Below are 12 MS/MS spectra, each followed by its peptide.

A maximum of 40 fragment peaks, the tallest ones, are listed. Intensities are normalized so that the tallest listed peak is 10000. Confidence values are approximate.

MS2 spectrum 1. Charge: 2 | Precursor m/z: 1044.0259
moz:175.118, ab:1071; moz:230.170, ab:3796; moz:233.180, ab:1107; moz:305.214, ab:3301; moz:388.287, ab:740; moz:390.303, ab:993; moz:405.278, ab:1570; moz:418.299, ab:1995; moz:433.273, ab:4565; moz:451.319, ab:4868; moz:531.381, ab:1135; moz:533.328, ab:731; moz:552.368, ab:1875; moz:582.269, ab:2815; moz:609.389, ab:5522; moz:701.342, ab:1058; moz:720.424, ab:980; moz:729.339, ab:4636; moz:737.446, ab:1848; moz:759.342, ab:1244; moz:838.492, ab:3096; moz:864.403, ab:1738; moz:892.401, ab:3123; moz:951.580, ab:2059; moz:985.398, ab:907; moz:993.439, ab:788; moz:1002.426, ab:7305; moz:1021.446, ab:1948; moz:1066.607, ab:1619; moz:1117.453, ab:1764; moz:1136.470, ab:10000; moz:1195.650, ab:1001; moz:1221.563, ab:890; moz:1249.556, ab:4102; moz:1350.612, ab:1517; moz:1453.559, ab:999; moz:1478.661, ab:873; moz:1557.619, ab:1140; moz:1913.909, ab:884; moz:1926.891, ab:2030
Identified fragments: tag ion 305.214, a1 405.278, b1 433.273, y1 451.319, y2 552.368, b2 582.269, y3 609.389, a3 701.342, y4-NH3 720.424, b3 729.339, y4 737.446, y5 838.492, a4 864.403, b4 892.401, y6 951.580, b5 1021.446, y7 1066.607, b6 1136.470, y8 1195.650, a7 1221.563, b7 1249.556, b8 1350.612, b9 1478.661
Possible peptides:
* [+304.2071]-QC[+45.9877]FYEDITQGTK[+304.2071] (90%)

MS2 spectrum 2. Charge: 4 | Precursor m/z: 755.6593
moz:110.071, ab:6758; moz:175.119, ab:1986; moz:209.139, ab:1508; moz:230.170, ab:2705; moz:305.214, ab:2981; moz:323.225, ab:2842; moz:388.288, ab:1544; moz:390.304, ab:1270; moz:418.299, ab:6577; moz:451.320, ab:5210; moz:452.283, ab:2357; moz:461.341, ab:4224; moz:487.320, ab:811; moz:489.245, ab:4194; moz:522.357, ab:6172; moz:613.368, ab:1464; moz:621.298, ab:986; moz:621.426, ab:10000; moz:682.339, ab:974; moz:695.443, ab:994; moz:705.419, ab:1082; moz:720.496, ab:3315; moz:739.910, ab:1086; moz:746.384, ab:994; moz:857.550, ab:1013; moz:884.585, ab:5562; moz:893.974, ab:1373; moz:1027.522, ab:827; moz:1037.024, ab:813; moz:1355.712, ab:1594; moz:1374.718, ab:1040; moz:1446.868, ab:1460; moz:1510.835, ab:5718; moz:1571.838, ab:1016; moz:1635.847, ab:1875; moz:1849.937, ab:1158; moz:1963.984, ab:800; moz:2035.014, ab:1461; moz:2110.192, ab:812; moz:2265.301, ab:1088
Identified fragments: Imm-H 110.071, tag ion 305.214, y1 451.320, b1 452.283, y2 522.357, b5++ 613.368, y3 621.426, y4 720.496, y5 857.550, b2 884.585, b6 1374.718, b8-CH4SO 1571.838, b8 1635.847, b10 1849.937, b11 1963.984, b12 2035.014
Possible peptides:
* [+304.2071]-FK[+304.2071]PPM[+15.9949]C[+45.9877]FNVDNAQHVVAK[+304.2071] (90%)

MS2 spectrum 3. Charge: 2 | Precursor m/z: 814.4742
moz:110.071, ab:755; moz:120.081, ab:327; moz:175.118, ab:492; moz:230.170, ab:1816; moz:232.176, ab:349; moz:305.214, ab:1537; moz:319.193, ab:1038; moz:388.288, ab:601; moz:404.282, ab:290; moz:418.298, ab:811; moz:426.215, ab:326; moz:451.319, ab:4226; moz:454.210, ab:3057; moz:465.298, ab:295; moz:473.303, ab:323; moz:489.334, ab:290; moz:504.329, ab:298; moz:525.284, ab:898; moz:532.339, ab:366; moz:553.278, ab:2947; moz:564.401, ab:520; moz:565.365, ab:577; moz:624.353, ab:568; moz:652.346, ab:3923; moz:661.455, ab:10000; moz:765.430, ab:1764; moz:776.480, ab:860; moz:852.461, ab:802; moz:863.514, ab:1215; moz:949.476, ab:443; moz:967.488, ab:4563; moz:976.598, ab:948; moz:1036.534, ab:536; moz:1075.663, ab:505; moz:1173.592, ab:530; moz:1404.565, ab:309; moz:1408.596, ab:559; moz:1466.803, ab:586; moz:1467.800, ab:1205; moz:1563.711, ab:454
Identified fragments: tag ion 305.214, a1 426.215, y1 451.319, b1 454.210, a2 525.284, b2 553.278, y2 564.401, a3 624.353, b3 652.346, y3 661.455, b4 765.430, y4 776.480, b5 852.461, y5 863.514, b6-H2O 949.476, b6 967.488, y6 976.598, y7 1075.663
Possible peptides:
* [+304.2071]-C[+45.9877]VVLSDPLK[+304.2071] (90%)

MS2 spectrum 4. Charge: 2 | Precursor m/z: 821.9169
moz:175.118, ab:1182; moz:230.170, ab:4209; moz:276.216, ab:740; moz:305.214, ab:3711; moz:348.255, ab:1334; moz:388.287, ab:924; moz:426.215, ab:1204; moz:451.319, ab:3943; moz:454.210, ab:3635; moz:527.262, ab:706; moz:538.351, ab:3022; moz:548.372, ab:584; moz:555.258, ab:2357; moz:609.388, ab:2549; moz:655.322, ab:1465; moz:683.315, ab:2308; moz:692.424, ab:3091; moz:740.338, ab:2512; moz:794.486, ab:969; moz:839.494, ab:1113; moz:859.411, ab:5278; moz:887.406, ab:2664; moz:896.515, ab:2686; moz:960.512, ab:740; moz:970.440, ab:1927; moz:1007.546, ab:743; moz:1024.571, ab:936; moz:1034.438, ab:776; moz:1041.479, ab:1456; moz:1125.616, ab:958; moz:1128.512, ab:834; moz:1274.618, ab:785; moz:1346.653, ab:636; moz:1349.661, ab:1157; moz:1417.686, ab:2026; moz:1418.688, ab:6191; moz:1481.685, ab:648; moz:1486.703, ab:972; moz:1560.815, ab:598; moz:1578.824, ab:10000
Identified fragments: tag ion 305.214, a1 426.215, y1 451.319, b1 454.210, a2 527.262, y2 538.351, b2 555.258, y3 609.388, a3 655.322, b3 683.315, y4-CH4SO 692.424, b4 740.338, y5-CH4SO 839.494, a5 859.411, b5 887.406, y6-CH4SO 896.515, y6 960.512, b6-CH4SO 970.440, y7-CH4SO 1024.571, b6 1034.438, b7-CH4SO 1041.479, y8-CH4SO 1125.616, b8-CH4SO 1128.512
Possible peptides:
* [+304.2071]-C[+45.9877]TQGFM[+15.9949]ASK[+304.2071] (90%)

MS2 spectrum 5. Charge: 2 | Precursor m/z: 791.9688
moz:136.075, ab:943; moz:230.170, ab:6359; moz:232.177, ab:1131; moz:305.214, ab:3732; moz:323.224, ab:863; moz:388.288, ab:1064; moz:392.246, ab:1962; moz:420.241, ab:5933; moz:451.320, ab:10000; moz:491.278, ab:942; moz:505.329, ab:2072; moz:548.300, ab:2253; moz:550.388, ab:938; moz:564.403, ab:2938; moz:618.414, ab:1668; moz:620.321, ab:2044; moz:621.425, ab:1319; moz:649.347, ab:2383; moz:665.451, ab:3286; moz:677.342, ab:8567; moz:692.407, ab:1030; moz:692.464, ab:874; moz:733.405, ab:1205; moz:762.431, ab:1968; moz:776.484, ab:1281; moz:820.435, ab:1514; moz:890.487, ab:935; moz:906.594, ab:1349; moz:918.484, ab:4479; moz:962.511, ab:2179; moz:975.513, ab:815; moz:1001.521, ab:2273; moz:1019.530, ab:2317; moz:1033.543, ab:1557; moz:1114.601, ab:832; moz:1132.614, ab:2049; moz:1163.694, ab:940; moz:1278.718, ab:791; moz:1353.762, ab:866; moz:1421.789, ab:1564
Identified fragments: tag ion 305.214, y1 451.320, b2 491.278, y2 550.388, b3 620.321, y3 621.425, y4 692.464, b4 733.405, b5 820.435, b7 962.511, b8 1033.543, b9-H2O 1114.601, b9 1132.614
Possible peptides:
* (tmtpro)-GEELSAAAVK(tmtpro) (99%)
Apparently also in the isolation window: (tmtpro)-DQEIQTLK(tmtpro), charge 2, m/z 791.97; its peaks: b2 548.300, y2 564.403, y3 665.451, b3 677.342, y5 906.594, b5 918.484, b6 1019.530, y7 1163.694

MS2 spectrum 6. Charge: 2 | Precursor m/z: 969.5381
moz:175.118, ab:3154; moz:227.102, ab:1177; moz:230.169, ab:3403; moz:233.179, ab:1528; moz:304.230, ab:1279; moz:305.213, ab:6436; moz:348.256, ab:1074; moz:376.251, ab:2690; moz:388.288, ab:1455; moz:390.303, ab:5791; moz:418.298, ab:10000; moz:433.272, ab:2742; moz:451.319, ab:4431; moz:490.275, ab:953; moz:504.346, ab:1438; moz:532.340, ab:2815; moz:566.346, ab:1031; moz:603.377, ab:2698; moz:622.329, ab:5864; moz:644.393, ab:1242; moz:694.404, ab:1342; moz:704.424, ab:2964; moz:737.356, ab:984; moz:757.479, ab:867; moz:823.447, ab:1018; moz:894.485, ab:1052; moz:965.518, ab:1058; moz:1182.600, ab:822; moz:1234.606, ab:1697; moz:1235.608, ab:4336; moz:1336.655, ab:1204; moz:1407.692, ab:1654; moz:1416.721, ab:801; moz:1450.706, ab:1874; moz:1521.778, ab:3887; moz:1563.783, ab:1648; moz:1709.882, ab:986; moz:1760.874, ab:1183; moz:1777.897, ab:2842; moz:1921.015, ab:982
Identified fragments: tag ion 305.213, a1 390.303, b1 418.298, y1 451.319, y2 566.346, b3 644.393, y3 694.404, b4 757.479, y4 823.447, y5 894.485, y6 965.518
Possible peptides:
* (tmtpro)-LPELSEAAEQDK(tmtpro) (99%)

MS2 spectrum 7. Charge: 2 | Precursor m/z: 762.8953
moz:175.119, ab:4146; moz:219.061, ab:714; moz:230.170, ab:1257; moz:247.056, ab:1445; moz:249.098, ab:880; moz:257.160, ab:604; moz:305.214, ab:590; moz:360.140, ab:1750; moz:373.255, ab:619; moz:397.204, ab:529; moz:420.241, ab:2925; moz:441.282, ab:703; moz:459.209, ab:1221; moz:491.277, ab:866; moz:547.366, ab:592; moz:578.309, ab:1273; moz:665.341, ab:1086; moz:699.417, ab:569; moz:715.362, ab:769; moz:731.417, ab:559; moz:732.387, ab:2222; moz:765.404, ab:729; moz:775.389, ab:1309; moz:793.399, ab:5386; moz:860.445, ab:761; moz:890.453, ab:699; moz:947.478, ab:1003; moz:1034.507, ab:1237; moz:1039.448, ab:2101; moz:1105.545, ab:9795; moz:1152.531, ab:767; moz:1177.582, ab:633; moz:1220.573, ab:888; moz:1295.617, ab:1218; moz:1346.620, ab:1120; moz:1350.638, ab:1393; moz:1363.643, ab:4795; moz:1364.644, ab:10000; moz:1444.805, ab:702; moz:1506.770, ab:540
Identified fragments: y1 175.119, int(PC[+45.9877]-CO) 219.061, int(PC[+45.9877]) 247.056, y2-NH3 257.160, tag ion 305.214, int(PC[+45.9877]I) 360.140, y3 373.255, b1 420.241, int(PC[+45.9877]IV) 459.209, b2 491.277, b3 578.309, b4 665.341, y6-NH3 715.362, y6 732.387, a5 765.404, b5-H2O 775.389, b5 793.399, y7 860.445, b6 890.453, y8 947.478, y9 1034.507, b7 1039.448, y10 1105.545, b8 1152.531
Possible peptides:
* [+304.2071]-DASSQPC[+45.9877]IVVR (90%)

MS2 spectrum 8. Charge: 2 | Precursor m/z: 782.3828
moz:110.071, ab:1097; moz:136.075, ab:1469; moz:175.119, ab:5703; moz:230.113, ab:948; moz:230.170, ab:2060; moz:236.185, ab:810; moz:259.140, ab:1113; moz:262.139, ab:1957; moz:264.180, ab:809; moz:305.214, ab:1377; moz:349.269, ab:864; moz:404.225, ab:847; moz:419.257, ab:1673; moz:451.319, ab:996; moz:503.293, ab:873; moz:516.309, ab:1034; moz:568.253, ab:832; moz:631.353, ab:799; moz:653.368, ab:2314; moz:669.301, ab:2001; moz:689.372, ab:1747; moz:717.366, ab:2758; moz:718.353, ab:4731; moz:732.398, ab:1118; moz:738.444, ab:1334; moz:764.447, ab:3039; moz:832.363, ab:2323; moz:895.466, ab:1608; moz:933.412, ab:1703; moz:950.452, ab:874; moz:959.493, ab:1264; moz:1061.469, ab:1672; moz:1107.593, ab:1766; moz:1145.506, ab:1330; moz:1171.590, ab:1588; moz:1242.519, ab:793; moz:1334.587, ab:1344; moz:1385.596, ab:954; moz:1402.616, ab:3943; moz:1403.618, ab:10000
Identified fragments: Imm-Y 136.075, y1 175.119, y2-NH3 259.140, tag ion 305.214, y3 404.225, b1 419.257, y4 503.293, b2 568.253, y5 631.353, b3 669.301, y6 732.398, b4 832.363, y7 895.466, b5 933.412, b6 1061.469, y9 1145.506
Possible peptides:
* [+304.2071]-NC[+45.9877]TYTQVQTR (90%)

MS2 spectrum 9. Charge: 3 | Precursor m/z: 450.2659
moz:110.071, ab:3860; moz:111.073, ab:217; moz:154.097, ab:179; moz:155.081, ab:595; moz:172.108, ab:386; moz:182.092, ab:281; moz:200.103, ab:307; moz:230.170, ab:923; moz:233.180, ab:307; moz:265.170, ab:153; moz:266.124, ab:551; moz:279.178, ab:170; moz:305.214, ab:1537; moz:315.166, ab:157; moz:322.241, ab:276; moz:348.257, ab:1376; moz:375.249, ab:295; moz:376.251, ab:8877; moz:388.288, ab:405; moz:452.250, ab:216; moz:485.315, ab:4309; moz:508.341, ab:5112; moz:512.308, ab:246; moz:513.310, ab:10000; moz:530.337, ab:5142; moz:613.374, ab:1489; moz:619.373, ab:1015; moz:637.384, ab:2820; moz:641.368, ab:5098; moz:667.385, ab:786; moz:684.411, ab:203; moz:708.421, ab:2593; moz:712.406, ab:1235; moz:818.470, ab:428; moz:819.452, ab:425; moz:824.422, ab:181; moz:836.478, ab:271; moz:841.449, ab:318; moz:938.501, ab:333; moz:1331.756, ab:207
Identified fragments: Imm-H 110.071, Imm-H 13C 111.073, int(QA-CO) 172.108, int(QA) 200.103, int(HQ) 266.124, tag ion 305.214, a1 348.257, b1 376.251, a2 485.315, y2 508.341, b2 513.310, a3 613.374, y3-H2O 619.373, y3 637.384, b3 641.368, a4 684.411, y4 708.421, b4 712.406, y5-H2O 818.470, y5-NH3 819.452, b5-NH3 824.422, y5 836.478, b5 841.449
Possible peptides:
* (tmtpro)-AHQAEGK(tmtpro) (99%)

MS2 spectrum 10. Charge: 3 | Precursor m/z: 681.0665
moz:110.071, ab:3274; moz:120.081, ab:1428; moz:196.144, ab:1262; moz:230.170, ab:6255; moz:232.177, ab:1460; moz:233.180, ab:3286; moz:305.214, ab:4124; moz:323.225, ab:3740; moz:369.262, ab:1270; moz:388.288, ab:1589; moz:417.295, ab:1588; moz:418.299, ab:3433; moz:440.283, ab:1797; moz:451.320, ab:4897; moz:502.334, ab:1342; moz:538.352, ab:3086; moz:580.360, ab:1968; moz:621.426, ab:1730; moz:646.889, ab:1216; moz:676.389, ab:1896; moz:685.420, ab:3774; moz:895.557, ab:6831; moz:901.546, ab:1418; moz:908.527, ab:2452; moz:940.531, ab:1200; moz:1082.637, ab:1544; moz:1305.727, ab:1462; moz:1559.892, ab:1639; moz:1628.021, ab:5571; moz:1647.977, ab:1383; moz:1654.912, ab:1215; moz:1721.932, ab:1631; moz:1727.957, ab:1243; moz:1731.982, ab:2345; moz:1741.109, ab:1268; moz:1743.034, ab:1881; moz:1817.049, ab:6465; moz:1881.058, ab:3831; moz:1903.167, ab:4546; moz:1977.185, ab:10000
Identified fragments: Imm-F 120.081, tag ion 305.214, b1 418.299, y1 451.320, y2 538.352, y3 685.420, y5 895.557, b4-CH4SO 1082.637, y8-CH4SO 1559.892
Possible peptides:
* [+304.2071]-LM[+15.9949]C[+45.9877]K[+304.2071]PIFSK[+304.2071] (90%)

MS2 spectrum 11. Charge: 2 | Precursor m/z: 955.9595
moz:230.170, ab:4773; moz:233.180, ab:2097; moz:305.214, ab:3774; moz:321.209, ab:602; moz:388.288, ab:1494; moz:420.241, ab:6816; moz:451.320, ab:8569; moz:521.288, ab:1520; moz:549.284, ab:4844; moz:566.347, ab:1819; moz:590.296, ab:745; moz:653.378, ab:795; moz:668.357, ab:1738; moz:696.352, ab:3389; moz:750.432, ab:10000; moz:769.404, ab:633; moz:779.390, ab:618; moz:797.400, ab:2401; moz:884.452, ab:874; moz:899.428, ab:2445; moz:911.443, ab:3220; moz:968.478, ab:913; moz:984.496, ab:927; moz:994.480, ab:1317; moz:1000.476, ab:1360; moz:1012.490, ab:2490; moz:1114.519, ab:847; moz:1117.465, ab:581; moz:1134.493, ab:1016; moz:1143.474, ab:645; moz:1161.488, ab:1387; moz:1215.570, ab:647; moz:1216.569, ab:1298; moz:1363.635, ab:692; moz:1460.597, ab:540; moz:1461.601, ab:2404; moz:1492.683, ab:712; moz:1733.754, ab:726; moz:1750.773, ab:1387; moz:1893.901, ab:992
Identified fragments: tag ion 305.214, b1 420.241, y1 451.320, a2 521.288, b2 549.284, y2 566.347, y3 653.378, a3 668.357, b3 696.352, y4 750.432, a4 769.404, b4-H2O 779.390, b4 797.400, y5 899.428, b5 911.443, a6 984.496, b6-H2O 994.480, y6 1000.476, b6 1012.490, y7 1114.519, b7-H2O 1143.474, b7 1161.488, y8 1215.570, b10 1460.597
Possible peptides:
* [+304.2071]-DEFTNTC[+45.9877]PSDK[+304.2071] (90%)

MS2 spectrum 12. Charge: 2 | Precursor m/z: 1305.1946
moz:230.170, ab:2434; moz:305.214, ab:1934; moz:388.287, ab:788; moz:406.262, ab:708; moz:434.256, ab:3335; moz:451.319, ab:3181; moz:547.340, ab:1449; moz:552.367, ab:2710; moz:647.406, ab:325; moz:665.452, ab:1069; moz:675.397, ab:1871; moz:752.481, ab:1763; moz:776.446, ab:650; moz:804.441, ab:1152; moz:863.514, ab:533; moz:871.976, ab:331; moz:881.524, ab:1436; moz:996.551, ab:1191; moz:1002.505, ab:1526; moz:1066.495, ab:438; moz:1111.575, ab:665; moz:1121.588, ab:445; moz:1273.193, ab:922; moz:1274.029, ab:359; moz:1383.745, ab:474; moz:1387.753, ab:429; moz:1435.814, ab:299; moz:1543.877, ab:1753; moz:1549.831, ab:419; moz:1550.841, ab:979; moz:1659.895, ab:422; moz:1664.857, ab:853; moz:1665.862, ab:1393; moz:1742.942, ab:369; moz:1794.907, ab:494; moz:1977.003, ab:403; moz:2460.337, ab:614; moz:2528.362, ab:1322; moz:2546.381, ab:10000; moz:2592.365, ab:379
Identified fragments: tag ion 305.214, a1 406.262, b1 434.256, y1 451.319, b2 547.340, y2 552.367, a3 647.406, y3 665.452, b3 675.397, y4 752.481, a4 776.446, b4 804.441, y5-H2O 863.514, y5 881.524, y6 996.551, b6-CH4SO 1002.505, b6 1066.495, y7 1111.575, parent-CH4SO++ 1273.193, y8 1543.877, b8-CH4SO 1549.831, b9-CH4SO 1664.857, b9-CH4SO 13C 1665.862
Possible peptides:
* (tmtpro)-ELQEM(ox)DK(tmtpro)DDESLTK(tmtpro) (99%)

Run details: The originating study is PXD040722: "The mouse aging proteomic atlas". The specimen is from Mus musculus. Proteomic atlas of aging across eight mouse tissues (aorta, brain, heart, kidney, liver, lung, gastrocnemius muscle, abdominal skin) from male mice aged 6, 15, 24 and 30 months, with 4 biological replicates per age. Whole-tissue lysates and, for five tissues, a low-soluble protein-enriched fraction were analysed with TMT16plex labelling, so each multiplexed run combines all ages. enzyme=trypsin. Spectra were acquired on Orbitrap Fusion Lumos.